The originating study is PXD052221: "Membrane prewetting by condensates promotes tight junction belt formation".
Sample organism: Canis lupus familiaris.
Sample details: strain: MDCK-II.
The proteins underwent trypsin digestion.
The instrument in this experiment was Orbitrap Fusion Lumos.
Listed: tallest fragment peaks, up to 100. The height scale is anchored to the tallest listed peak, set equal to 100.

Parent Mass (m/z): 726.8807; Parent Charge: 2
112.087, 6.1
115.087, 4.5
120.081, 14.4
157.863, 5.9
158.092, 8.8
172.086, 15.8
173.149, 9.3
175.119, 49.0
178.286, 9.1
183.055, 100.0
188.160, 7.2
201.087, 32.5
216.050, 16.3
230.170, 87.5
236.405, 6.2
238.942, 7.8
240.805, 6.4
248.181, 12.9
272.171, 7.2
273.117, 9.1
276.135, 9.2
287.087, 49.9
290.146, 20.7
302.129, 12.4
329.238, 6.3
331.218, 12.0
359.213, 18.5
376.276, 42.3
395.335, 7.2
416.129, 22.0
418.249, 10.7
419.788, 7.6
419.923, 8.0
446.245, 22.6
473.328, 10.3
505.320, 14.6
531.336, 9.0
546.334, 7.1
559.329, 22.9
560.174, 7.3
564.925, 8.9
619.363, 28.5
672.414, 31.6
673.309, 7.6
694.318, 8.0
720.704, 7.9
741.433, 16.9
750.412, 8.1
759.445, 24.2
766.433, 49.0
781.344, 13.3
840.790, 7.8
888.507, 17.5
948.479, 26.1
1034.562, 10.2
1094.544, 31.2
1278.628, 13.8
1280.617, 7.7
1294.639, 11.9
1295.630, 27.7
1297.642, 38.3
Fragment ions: 175.12 -> y1 +R, 290.15 -> y2 +D, 694.32 -> y5 +FQE, 781.34 -> y6 +S, 1094.54 -> y9 +SLL, 359.21 -> b1 +[+229.1629]-E, 446.25 -> b2 +S, 559.33 -> b3 +L, 672.41 -> b4 +L, 759.45 -> b5 +S, 1034.56 -> b7 +FQ, 1278.63 -> b9 +ED, 158.09 -> y1-NH3, 273.12 -> y2-NH3, 741.43 -> b5-H2O, 888.51 -> b6-H2O, 331.22 -> a1, 418.25 -> a2, 531.34 -> a3, 112.09 -> immonium R-NH3, 120.08 -> immonium F, 230.17 -> tag ion
Peptide matches:
- [+229.1629]-ESLLSFQEDR (near certain, 99%)
Mods: a TMT 6/10/11-plex tag on the N-terminus
Chemical formula: C60[13C]4H102N15[15N]O22
Mass error: +0.6 ppm
Share of listed intensity explained: 40%
Bonds covered: 8 of 9
Source protein: Envoplakin (EVPL, A0A8P0SAJ2)
Position in protein: 1460-1469
Organism: Canis lupus